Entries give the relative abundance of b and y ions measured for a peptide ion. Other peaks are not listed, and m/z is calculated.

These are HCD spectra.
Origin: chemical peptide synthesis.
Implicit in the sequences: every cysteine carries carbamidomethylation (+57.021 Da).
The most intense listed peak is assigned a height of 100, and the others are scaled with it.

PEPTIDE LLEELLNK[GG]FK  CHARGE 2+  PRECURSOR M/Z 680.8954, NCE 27
{147.1128, 14.0}(y1) {227.1754, 62.0}(b2) {294.1812, 18.0}(y2) {356.2180, 22.0}(b3) {438.7687, 2.0}(y6^2+) {485.2606, 36.0}(b4) {503.2900, 2.0}(y7^2+) {536.3191, 17.0}(y3) {567.8113, 31.0}(y8^2+) {598.3447, 25.0}(b5)
{624.3533, 25.0}(y9^2+) {650.3621, 63.0}(y4) {711.4287, 11.0}(b6) {763.4461, 76.0}(y5) {825.4716, 3.0}(b7) {876.5302, 46.0}(y6) {1005.5728, 51.0}(y7) {1067.6095, 7.0}(b8) {1134.6154, 100.0}(y8) {1214.6780, 8.0}(b9)
{1247.6995, 7.0}(y9)

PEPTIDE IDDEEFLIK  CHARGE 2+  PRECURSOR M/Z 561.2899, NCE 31
{147.1128, 19.0}(y1) {229.1183, 34.0}(b2) {260.1969, 14.0}(y2) {344.1452, 8.0}(b3) {373.2809, 9.0}(y3) {520.3494, 13.0}(y4) {602.2304, 2.0}(b5) {649.3920, 13.0}(y5) {749.2988, 13.0}(b6) {778.4345, 14.0}(y6)
{862.3829, 4.0}(b7) {893.4615, 66.0}(y7) {1008.4884, 100.0}(y8)

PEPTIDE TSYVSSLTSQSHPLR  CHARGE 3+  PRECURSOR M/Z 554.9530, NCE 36
{175.1190, 27.0}(y1) {189.0870, 28.0}(b2) {288.2030, 3.0}(y2) {352.1503, 12.0}(b3) {385.2558, 87.0}(y3) {412.7223, 12.0}(y7^2+) {463.2462, 22.0}(y8^2+) {519.7881, 10.0}(y9^2+) {522.3147, 29.0}(y4) {563.3042, 10.0}(y10^2+)
{606.8202, 34.0}(y11^2+) {609.3467, 40.0}(y5) {656.3544, 6.0}(y12^2+) {737.4053, 30.0}(y6) {824.4373, 80.0}(y7) {925.4850, 100.0}(y8) {1038.5691, 16.0}(y9) {1125.6011, 15.0}(y10) {1212.6332, 29.0}(y11)

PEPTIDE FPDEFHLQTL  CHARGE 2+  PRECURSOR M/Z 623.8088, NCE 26
{132.1019, 6.0}(y1) {233.1496, 33.0}(y2) {245.1284, 11.0}(b2) {360.1554, 5.0}(b3) {361.2082, 8.0}(y3) {387.1663, 3.0}(b6^2+) {443.7083, 4.0}(b7^2+) {474.2922, 2.0}(y4) {489.1980, 6.0}(b4) {507.7376, 52.0}(b8^2+)
{550.2745, 100.0}(y9^2+) {558.2615, 35.0}(b9^2+) {611.3511, 7.0}(y5) {636.2664, 3.0}(b5) {758.4196, 6.0}(y6) {773.3253, 15.0}(b6) {886.4094, 26.0}(b7) {1002.4891, 31.0}(y8) {1014.4680, 28.0}(b8) {1099.5419, 20.0}(y9)
{1115.5156, 4.0}(b9)

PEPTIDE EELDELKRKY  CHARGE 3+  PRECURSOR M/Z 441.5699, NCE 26
{259.0925, 2.0}(b2) {297.6897, 1.0}(y4^2+) {354.2318, 9.0}(y5^2+) {418.7531, 15.0}(y6^2+) {466.2773, 2.0}(y3) {476.2665, 85.0}(y7^2+) {532.8086, 100.0}(y8^2+) {571.3142, 6.0}(b9^2+) {594.3722, 3.0}(y4) {597.3299, 10.0}(y9^2+)
{707.4563, 2.0}(y5) {836.4988, 1.0}(y6)

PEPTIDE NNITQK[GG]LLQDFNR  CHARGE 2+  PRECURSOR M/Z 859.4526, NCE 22
{175.1190, 10.0}(y1) {229.0931, 53.0}(b2) {289.1619, 23.0}(y2) {342.1772, 47.0}(b3) {436.2303, 37.0}(y3) {443.2249, 28.0}(b4) {551.2573, 88.0}(y4) {571.2834, 12.0}(b5) {679.3158, 82.0}(y5) {688.8677, 34.0}(y10^2+)
{745.4097, 38.0}(y11^2+) {792.3999, 59.0}(y6) {802.4312, 100.0}(y12^2+) {813.4213, 30.0}(b6) {905.4839, 73.0}(y7) {926.5054, 27.0}(b7) {1039.5895, 35.0}(b8) {1147.6218, 43.0}(y8) {1167.6481, 43.0}(b9) {1275.6804, 38.0}(y9)
{1282.6750, 14.0}(b10) {1376.7280, 82.0}(y10) {1489.8121, 13.0}(y11)

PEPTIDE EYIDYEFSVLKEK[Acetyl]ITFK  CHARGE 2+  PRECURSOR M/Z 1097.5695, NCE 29
{147.1128, 26.0}(y1) {293.1132, 100.0}(b2) {294.1812, 44.0}(y2) {395.2289, 74.0}(y3) {406.1973, 7.0}(b3) {508.3130, 10.0}(y4) {521.2242, 37.0}(b4) {678.4185, 24.0}(y5) {684.2875, 21.0}(b5) {691.4081, 16.0}(y11^2+)
{807.4611, 33.0}(y6) {813.3301, 22.0}(b6) {837.4611, 51.0}(y13^2+) {894.9745, 21.0}(y14^2+) {935.5560, 62.0}(y7) {951.5166, 34.0}(y15^2+) {1047.4305, 5.0}(b8) {1048.6401, 70.0}(y8) {1147.7085, 24.0}(y9) {1234.7406, 67.0}(y10)
{1381.8090, 56.0}(y11) {1510.8516, 32.0}(y12) {1516.7206, 9.0}(b12) {1673.9149, 11.0}(y13) {1788.9418, 22.0}(y14)

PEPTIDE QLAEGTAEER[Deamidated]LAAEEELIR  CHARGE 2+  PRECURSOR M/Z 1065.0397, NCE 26
{175.1190, 41.0}(y1) {242.1499, 34.0}(b2) {288.2030, 19.0}(y2) {313.1870, 30.0}(b3) {401.2871, 20.0}(y3) {442.2296, 26.0}(b4) {499.2511, 8.0}(b5) {530.3297, 20.0}(y4) {600.2988, 15.0}(b6) {659.3723, 38.0}(y5)
{671.3359, 14.0}(b7) {788.4149, 53.0}(y6) {800.3785, 13.0}(b8) {844.4285, 4.0}(y15^2+) {859.4520, 82.0}(y7) {908.9498, 6.0}(y16^2+) {929.4211, 11.0}(b9) {930.4891, 100.0}(y8) {944.4683, 13.0}(y17^2+) {1001.0104, 2.0}(y18^2+)
{1086.5062, 6.0}(b10) {1199.5902, 7.0}(b11) {1200.6583, 24.0}(y10) {1270.6273, 6.0}(b12) {1329.7009, 21.0}(y11) {1341.6644, 3.0}(b13) {1458.7434, 16.0}(y12) {1470.7070, 1.0}(b14) {1529.7805, 14.0}(y13) {1599.7496, 1.0}(b15)
{1630.8282, 4.0}(y14) {1687.8497, 10.0}(y15) {1816.8923, 4.0}(y16) {1887.9294, 3.0}(y17)

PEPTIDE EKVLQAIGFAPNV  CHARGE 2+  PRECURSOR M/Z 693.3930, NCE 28
{232.1292, 7.0}(y2) {258.1448, 2.0}(b2) {329.1819, 100.0}(y3) {357.2133, 3.0}(b3) {400.2191, 18.0}(y4) {470.2973, 3.0}(b4) {529.3057, 1.0}(b10^2+) {598.3559, 3.0}(b5) {604.3090, 5.0}(y6) {634.8535, 2.0}(b12^2+)
{669.3930, 3.0}(b6) {717.3930, 4.0}(y7) {782.4771, 13.0}(b7) {788.4301, 2.0}(y8) {839.4985, 2.0}(b8) {916.4887, 2.0}(y9) {986.5670, 9.0}(b9) {1057.6040, 42.0}(b10)